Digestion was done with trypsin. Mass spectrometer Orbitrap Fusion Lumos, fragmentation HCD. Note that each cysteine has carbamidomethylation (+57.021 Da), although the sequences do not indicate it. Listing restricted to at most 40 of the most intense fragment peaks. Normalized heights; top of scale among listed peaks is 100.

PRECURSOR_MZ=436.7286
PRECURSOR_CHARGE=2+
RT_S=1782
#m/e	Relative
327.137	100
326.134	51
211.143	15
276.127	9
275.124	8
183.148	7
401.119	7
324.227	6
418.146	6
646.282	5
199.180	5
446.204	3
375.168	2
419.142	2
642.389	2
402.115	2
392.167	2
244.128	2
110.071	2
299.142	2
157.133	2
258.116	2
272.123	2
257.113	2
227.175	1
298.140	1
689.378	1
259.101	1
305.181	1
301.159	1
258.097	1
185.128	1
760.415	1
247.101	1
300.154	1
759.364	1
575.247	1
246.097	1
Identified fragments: 244.128 [y2]; 375.168 [y3]; 446.204 [y4]; 575.247 [y5]; 646.282 [y6]; 759.364 [y7]; 227.175 [b2]; 199.180 [a2]
Peptide: LIAEAMD[Dehydrated]K [very low]
Measured neutral mass: 871.443 Da